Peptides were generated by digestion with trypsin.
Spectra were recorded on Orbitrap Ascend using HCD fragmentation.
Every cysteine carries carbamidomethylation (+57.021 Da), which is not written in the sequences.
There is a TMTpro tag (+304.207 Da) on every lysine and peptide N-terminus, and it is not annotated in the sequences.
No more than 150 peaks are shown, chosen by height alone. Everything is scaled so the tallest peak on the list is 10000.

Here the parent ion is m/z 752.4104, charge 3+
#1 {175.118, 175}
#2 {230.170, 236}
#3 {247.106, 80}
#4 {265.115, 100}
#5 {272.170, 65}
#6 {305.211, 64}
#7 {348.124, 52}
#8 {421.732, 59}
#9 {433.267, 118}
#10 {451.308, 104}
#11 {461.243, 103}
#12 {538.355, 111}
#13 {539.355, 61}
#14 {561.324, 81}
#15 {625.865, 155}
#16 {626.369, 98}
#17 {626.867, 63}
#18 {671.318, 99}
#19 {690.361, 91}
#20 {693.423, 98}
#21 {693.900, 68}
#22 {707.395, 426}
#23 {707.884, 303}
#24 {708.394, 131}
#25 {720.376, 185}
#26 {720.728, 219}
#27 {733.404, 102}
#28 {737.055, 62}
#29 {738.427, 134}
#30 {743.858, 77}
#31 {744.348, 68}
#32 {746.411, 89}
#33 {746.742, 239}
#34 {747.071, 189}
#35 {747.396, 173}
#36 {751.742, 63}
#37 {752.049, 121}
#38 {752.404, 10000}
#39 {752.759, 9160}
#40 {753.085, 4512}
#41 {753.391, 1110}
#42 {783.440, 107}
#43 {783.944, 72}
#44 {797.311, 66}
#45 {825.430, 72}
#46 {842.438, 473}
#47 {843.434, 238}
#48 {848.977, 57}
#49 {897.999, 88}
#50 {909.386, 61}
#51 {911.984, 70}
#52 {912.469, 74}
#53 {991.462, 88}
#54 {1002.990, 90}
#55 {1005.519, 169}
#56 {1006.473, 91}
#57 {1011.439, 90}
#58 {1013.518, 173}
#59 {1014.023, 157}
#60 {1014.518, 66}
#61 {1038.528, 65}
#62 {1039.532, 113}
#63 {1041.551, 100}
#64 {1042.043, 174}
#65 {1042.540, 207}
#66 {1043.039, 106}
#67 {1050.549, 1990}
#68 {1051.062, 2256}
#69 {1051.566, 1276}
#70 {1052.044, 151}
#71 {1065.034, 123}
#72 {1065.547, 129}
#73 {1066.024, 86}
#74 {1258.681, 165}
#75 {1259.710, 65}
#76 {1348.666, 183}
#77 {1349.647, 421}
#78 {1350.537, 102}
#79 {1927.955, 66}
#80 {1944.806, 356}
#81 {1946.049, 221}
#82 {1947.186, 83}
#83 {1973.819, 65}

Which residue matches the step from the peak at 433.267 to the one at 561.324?
For a gap of 128.057, the match is glutamine (Q), with residue mass 128.059.

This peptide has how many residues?
14 amino acid residues.

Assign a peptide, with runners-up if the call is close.
1. QQEQKYPQGVASQR 99%

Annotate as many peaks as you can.
- y1, 175.118
- y4, 461.243
- y8, 842.438
- y8 2+, 421.732
- y9, 1005.519
- y11 2+, 783.440
- y13 2+, 911.984
- b1, 433.267
- b2, 561.324
- b3, 690.361
- b5 2+, 625.865
- b6 2+, 707.395
- b10 2+, 897.999
- y8-NH3, 825.430
- b7-NH3 2+, 747.396
- parent-H2O 3+, 746.411
- parent-NH3 3+, 746.742
- int. KYP, 693.423
- cleaved tag, 305.211
- b5 2+ 13C, 626.369
- b5 2+ 13C2, 626.867
- parent-NH3 3+ 13C, 747.071
- y11 2+ 13C, 783.944
- y8 13C, 843.434

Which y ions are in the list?
y1, y4, y8, y9, y11 and y13.

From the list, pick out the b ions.
b1, b2, b3, b5, b6 and b10.

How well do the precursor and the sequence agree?
The error is -9.8 ppm relative to the theoretical m/z of 752.4178.

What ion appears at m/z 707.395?
Peak m/z 707.395 -> b6 2+: the first 6 residues (QQEQKY), charge 2+.